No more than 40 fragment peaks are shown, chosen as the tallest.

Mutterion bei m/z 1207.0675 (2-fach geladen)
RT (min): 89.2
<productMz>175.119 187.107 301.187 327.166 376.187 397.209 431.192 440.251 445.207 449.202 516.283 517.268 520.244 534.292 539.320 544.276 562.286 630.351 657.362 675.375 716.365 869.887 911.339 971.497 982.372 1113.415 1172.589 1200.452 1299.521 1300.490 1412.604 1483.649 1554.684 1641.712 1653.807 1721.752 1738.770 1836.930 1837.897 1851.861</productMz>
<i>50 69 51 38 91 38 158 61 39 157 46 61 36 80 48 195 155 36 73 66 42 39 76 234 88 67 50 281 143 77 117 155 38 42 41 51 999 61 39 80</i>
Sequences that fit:
1) SVFDLLPSAALVSMAC[Carbamidomethyl]C[Carbamidomethyl]ASGSNR (confidence 0.99)
Chemical formula: C100H165N29O34S3; Theoretical neutral mass: 2412.1236 Da; Backbone bonds with an ion: 16 of 22; Neutral mass: 2412.120 Da; Stretches of unproven order: S1-V2, F3-D4, C16-A18, S19-G20, S21-N22
Annotation: 175.119: y1, 187.107: b2, 327.166: PSAA internal, 376.187: y3, 431.192: b4-H2O, 440.251: PSAAL internal, 449.202: b4, 520.244: y5, 534.292: a5, 539.320: PSAALV internal, 544.276: b5-H2O, 562.286: b5, 657.362: b6-H2O, 675.375: b6, 869.887: y17++, 911.339: y8, 982.372: y9, 1113.415: y10, 1200.452: y11, 1299.521: y12, 1412.604: y13, 1483.649: y14, 1554.684: y15, 1641.712: y16, 1721.752: y17-NH3, 1738.770: y17, 1851.861: y18

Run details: Taxonomy: Nasonia vitripennis. The peptides come from proteins digested with trypsin. The spectra were recorded on Q Exactive HF.